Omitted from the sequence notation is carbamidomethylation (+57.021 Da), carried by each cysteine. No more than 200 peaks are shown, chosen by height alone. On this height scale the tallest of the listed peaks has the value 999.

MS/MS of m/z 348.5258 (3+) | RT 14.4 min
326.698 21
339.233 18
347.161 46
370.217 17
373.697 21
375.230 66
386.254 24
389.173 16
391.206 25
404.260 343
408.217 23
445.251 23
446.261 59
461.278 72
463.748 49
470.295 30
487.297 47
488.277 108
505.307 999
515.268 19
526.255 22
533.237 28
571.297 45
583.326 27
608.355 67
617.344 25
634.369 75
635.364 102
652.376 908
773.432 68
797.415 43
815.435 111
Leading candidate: VEYFTTKR
How sure: 98%
Chemical formula: C48H74N12O14
Explained intensity: 76%
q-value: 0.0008
Protein: Transglutaminase elicitor (P43SY_010364, A0AAD5L8X1)
Location: 370-377
Explained peaks: 386.254 (y3-18), 404.260 (y3), 408.217 (y6^2), 487.297 (y4-18), 488.277 (y4-17), 505.307 (y4), 634.369 (y5-18), 652.376 (y5), 797.415 (y6-18), 815.435 (y6)

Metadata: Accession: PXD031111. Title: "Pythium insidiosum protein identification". Sample organism: Pythium sp. PV So7. The sample: strain: Pi-S; material: cell-free culture filtrate; medium: Sabouraud dextrose broth; time: 7 days; treatment: 25 °C (ambient temperature). Peptides were produced with trypsin as the protease. MS instrument: Bruker Daltonics micrOTOF series.